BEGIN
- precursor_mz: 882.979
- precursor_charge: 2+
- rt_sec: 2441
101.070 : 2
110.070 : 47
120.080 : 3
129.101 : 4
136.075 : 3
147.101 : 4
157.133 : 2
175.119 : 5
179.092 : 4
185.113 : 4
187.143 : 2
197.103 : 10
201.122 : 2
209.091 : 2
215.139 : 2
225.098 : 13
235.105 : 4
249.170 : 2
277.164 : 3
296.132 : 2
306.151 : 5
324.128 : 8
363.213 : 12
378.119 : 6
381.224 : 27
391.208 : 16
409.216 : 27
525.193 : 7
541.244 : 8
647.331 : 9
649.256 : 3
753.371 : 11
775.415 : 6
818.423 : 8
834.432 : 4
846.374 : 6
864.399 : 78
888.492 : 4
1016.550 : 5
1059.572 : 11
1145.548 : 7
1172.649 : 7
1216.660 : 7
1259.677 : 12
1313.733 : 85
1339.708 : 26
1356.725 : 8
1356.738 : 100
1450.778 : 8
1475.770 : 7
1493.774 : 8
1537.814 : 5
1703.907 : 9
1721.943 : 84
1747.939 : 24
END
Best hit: LASHPSLQIK[Carbamyl]AQWSR (80%)
Neutral mass: 1763.943 Da
Peak identities: immonium Q at 101.070 | immonium H at 110.070 | a2 at 157.133 | y1 at 175.119 | internal-ASH at 296.132 | a4 at 381.224 | b4-H2O at 391.208 | b4 at 409.216 | y5 at 647.331 | y6 at 818.423 | b8 at 834.432 | y8 at 1059.572 | y9 at 1172.649 | y10 at 1259.677 | y11-NH3 at 1339.708 | y11 at 1356.738 | y12-H2O at 1475.770 | y12 at 1493.774

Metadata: The sample analysed here came from Acipenser baerii. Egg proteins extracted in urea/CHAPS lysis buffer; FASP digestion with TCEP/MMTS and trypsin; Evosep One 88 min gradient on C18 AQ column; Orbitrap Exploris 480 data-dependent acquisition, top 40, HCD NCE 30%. Proteins were cut into peptides with trypsin. What were the spectra measured on? Orbitrap Exploris 480.